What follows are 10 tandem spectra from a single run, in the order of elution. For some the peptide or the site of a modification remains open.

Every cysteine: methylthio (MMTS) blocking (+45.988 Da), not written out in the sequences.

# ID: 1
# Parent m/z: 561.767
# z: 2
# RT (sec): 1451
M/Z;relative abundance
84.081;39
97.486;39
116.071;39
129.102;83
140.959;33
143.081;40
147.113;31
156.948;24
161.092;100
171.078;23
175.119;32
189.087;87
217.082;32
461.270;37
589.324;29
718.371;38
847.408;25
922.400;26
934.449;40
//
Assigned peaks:
m/z 147.113: y1 +K
m/z 461.270: y4 +SNL
m/z 589.324: y5 +Q
m/z 718.371: y6 +E
m/z 847.408: y7 +E
m/z 934.449: y8 +S
m/z 189.087: b2 +ST
m/z 129.102: y1-H2O
m/z 171.078: b2-H2O
m/z 161.092: a2
m/z 217.082: int. SE
m/z 84.081: imm(K-NH3)
Possible sequences:
1. STSEEQSNLK (confidence 99%)
Elemental formula: C44H75N13O21
Bonds covered: 6 of 9
Species: Saccharomyces cerevisiae
Neutral mass: 1121.519 Da

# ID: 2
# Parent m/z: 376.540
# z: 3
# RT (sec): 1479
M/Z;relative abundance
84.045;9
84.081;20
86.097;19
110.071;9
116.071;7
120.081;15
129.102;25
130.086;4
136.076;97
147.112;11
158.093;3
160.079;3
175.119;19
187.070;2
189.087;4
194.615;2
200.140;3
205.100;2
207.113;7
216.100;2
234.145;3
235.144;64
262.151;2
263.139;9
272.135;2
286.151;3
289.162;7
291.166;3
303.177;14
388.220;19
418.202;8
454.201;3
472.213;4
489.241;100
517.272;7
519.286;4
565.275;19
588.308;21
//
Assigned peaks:
m/z 147.112: y1 +K
m/z 234.145: y2 +S
m/z 291.166: y3 +G
m/z 388.220: y4 +P
m/z 194.615: y4²⁺
m/z 200.140: b2 +AK
m/z 129.102: y1-H2O
m/z 130.086: y1-NH3
m/z 84.045: imm(Q-NH3)
m/z 84.081: imm(K-NH3)
m/z 86.097: imm(L/I)
Possible sequences:
1. AKPLSQDPGSK (confidence 90%)
Elemental formula: C48H82N14O17
Bonds covered: 5 of 10
Species: Saccharomyces cerevisiae
Neutral mass: 1126.598 Da

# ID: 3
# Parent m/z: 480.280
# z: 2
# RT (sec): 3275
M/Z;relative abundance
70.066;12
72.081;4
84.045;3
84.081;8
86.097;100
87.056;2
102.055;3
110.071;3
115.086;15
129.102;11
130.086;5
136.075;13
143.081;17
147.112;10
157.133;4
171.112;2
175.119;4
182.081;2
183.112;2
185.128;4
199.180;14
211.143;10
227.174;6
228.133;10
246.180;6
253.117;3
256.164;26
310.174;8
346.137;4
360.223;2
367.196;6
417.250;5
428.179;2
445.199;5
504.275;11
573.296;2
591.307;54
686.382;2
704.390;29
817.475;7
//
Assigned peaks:
m/z 147.112: y1 +K
m/z 246.180: y2 +V
m/z 360.223: y3 +N
m/z 504.275: y5 +SG
m/z 591.307: y6 +S
m/z 704.390: y7 +L
m/z 817.475: y8 +L
m/z 143.081: b2 +AA
m/z 256.164: b3 +L
m/z 129.102: y1-H2O
m/z 130.086: y1-NH3
m/z 573.296: y6-H2O
m/z 686.382: y7-H2O
m/z 115.086: a2
m/z 157.133: int. AL-CO
m/z 185.128: int. AL
m/z 199.180: int. LL-CO
m/z 227.174: int. LL
m/z 346.137: int. SSGN
m/z 72.081: imm(V)
m/z 84.081: imm(K-NH3)
m/z 86.097: imm(L/I)
m/z 87.056: imm(N)
Possible sequences:
1. AALLSSGNVK (confidence 99%)
Elemental formula: C41H74N12O14
Bonds covered: 7 of 9
Species: Saccharomyces cerevisiae
Neutral mass: 958.545 Da

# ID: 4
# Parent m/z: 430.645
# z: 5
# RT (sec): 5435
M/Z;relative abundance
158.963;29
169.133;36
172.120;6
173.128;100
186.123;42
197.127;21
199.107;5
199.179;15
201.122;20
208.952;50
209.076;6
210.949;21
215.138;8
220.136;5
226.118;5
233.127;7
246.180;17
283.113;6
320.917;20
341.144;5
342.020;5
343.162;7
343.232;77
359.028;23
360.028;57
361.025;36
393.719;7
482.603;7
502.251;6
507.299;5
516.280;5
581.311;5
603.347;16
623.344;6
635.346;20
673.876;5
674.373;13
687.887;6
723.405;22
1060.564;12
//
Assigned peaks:
m/z 246.180: y2 +VK
m/z 343.232: y3 +P
m/z 172.120: y3²⁺
m/z 603.347: y5 +PY
m/z 201.122: b2 +SL
m/z 687.887: b13²⁺
m/z 723.405: b14²⁺ +A
m/z 482.603: b14³⁺
m/z 635.346: b18³⁺
m/z 173.128: a2
Possible sequences:
1. SLGKPGSMHLRPIATPYPVK (confidence 90%)
Elemental formula: C98H161N27O25S
Bonds covered: 6 of 19
Species: Saccharomyces cerevisiae
Neutral mass: 2148.189 Da

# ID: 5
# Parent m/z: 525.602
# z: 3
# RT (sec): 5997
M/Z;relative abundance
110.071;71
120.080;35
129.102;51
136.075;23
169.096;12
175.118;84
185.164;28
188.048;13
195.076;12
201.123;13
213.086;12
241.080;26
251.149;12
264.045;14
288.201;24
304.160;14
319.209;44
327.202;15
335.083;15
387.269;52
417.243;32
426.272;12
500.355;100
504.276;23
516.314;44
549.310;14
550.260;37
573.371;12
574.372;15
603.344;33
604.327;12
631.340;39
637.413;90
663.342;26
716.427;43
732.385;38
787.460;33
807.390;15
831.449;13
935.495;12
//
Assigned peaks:
m/z 175.118: y1 +R
m/z 304.160: y2 +E
m/z 417.243: y3 +I
m/z 516.314: y4 +V
m/z 631.340: y5 +D
m/z 732.385: y6 +T
m/z 831.449: y7 +V
m/z 241.080: b2-H2O
Possible sequences:
1. EEELDKVTDVIER (confidence 99%)
Elemental formula: C66H111N17O27
Bonds covered: 7 of 12
Species: Saccharomyces cerevisiae
Neutral mass: 1573.784 Da

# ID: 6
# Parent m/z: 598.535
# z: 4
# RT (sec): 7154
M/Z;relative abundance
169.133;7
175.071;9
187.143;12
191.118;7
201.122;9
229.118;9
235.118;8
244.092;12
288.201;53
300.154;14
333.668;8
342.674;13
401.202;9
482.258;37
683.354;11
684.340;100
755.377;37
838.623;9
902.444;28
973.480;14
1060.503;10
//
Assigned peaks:
m/z 684.340: y6
m/z 342.674: y6²⁺
m/z 755.377: y7 +A
m/z 902.444: y8 +F
m/z 973.480: y9 +A
m/z 1060.503: y10 +S
m/z 175.071: b2 +SS
m/z 333.668: y6-H2O²⁺
m/z 244.092: b3-H2O
m/z 235.118: int. PH
Possible sequences:
1. SSSAIAGHGSTILCSAFAPHTSSR (confidence 90%)
Elemental formula: C99H159N31O34S2
Bonds covered: 6 of 23
Species: Saccharomyces cerevisiae
Neutral mass: 2390.111 Da

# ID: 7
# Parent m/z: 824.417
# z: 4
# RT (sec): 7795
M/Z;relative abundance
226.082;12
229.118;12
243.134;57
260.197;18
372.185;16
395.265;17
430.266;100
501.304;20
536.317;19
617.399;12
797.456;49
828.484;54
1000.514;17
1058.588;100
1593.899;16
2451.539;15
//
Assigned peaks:
m/z 260.197: y2 +LK
m/z 617.399: y5 +PIF
m/z 1058.588: y9
m/z 1593.899: y14
m/z 797.456: y14²⁺
m/z 243.134: b2 +IE
m/z 372.185: int. QDK
m/z 536.317: int. PPNVK
Possible sequences:
1. IEQFM[+15.9949]EEMYQDKLPPNVKPNETPIFLK (confidence 30%)
2. IEQFMEEM[+15.9949]YQDKLPPNVKPNETPIFLK (confidence 30%)
3. something unlisted (confidence 40%)
Neutral mass: 3293.639 Da

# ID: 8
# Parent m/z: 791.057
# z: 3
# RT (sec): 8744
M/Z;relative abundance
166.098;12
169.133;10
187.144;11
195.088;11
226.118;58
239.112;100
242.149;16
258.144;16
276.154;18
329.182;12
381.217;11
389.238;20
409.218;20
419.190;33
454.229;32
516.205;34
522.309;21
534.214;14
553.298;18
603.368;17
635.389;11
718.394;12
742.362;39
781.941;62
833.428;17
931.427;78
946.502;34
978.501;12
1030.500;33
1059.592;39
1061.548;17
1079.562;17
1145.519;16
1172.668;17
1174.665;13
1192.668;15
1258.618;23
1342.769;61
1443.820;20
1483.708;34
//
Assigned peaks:
m/z 931.427: y8
m/z 1030.500: y9 +V
m/z 1145.519: y10 +D
m/z 1258.618: y11 +L
m/z 1483.708: y13 +PQ
m/z 742.362: y13²⁺
m/z 534.214: b5
m/z 516.205: b5-H2O
m/z 329.182: int. SLQ
m/z 454.229: int. PQLD
m/z 553.298: int. PQLDV
Possible sequences:
1. [-17.0265]-QATYSLQLPQLDVPHDSFSNK (confidence 90%)
Elemental formula: C106H159N27O35
Bonds covered: 6 of 20
Species: Saccharomyces cerevisiae
Neutral mass: 2370.149 Da
Likely also present: HTGLLLLDDTILEK, 2+, precursor 790.95. Ions: b2 239.112, y2 276.154, y3 389.238, b4 409.218, y5 603.368, b6 635.389, y6 718.394, y7 833.428, y9 1059.592

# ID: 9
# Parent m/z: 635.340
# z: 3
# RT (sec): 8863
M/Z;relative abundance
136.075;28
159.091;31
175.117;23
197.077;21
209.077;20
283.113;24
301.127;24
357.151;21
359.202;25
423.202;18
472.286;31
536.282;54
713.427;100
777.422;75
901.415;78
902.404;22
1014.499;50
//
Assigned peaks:
m/z 175.117: y1 +R
m/z 423.202: y3 +TM[+15.9949]
m/z 536.282: y4 +L
m/z 777.422: y7 +GAL
m/z 901.415: b9
m/z 1014.499: b10 +L
m/z 359.202: y3-CH4SO
m/z 472.286: y4-CH4SO
m/z 713.427: y7-CH4SO
m/z 136.075: imm(Y)
Possible sequences:
1. GVQHSTAGYLLGALLTM[+15.9949]R (confidence 90%)
Elemental formula: C83H138N24O25S
Bonds covered: 6 of 17
Species: Saccharomyces cerevisiae
Neutral mass: 1902.998 Da

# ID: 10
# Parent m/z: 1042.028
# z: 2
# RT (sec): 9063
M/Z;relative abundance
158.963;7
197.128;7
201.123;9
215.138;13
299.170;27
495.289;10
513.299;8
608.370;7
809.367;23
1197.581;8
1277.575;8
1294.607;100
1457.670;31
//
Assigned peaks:
m/z 809.367: y7
m/z 1294.607: y12
m/z 1457.670: y13 +Y
m/z 215.138: b2 +LT
m/z 513.299: b5 +LGQ
m/z 1277.575: y12-NH3
m/z 197.128: b2-H2O
m/z 495.289: b5-H2O
m/z 608.370: b6-H2O
m/z 299.170: int. LGQ
Possible sequences:
1. LTLGQLYPSSTINASQICK (confidence 90%)
Elemental formula: C90H151N23O29S2
Bonds covered: 5 of 18
Species: Saccharomyces cerevisiae
Neutral mass: 2082.041 Da

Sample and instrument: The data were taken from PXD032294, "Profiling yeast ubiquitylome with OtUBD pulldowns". Species of origin: Saccharomyces cerevisiae. Sample details: material: whole cell lysate, affinity pulldown eluate; medium: YPD; time: mid-exponential phase. For digestion, trypsin was used. Acquisition was done on Q Exactive.